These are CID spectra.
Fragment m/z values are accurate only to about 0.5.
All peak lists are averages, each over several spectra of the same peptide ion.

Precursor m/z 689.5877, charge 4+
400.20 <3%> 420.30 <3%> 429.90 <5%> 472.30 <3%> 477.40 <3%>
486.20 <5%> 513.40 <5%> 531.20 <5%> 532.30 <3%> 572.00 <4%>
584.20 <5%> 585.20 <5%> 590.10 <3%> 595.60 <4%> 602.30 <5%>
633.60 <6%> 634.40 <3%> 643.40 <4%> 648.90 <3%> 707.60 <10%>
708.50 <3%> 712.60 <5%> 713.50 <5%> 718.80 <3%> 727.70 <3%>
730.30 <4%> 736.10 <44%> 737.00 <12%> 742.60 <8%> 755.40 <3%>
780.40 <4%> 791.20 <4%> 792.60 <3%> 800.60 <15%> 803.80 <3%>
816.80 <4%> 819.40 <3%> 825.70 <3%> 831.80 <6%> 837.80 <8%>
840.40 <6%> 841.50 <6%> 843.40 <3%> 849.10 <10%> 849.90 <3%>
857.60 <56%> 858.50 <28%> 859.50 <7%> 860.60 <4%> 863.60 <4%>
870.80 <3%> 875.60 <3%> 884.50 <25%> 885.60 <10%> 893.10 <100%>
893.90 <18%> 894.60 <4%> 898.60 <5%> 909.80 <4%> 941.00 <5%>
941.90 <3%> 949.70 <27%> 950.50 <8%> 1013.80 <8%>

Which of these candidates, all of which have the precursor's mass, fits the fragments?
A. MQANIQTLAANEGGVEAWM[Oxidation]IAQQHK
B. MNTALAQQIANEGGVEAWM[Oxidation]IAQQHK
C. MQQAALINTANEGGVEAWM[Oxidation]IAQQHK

Candidate B. Totals of matched b and y ions: 10 for A, 22 for B and 13 for C.

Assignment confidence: near certain
Matched peaks: 707.60 y12++, 736.10 y13++, 800.60 y14++, 857.60 y15++, 893.10 y16++, 949.70 y17++, 1013.80 y18++, 742.60 y20+++, 531.20 b5, 602.30 b6, 730.30 b7